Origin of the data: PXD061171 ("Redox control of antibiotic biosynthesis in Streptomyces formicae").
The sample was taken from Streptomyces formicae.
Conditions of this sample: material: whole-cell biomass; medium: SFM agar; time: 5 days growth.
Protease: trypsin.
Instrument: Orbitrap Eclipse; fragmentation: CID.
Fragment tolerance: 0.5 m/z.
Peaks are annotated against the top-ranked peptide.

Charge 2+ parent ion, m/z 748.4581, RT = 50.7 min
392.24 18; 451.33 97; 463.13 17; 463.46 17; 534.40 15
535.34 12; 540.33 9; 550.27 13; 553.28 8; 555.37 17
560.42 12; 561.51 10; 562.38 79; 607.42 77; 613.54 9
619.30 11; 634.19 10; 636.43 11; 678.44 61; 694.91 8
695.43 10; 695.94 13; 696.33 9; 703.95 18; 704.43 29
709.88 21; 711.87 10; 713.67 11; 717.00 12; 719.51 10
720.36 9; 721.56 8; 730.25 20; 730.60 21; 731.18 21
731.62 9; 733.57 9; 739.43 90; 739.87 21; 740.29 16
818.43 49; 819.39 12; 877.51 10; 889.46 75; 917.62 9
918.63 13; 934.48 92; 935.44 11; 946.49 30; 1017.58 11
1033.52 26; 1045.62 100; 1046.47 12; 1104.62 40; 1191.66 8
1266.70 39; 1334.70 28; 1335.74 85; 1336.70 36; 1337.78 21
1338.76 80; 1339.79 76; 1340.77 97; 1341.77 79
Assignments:
451.33 y1
550.27 y2
607.42 y3
678.44 y4
877.51 y6
934.48 y7
1033.52 y8
1104.62 y9
392.24 b1
463.13 b2
562.38 b3
619.30 b4
818.43 b6
889.46 b7
946.49 b8
1045.62 b9
534.40 a3
1017.58 a9
739.43 precursor-H2O++
819.39 b6 isotope
935.44 y7 isotope
1046.47 b9 isotope
ID: [TMTpro]-SAVGQAAGVK[TMTpro] (99%)
Modifications: a TMTpro tag on the N-terminus and a TMTpro tag on K10
Monoisotopic mass: 1494.9015 Da
Backbone bonds with an ion: 8 of 9
Source protein: Ribosome-binding factor A (rbfA, A0A291QGN7)
Protein's organism: Streptomyces formicae
Measured neutral mass: 1494.902 Da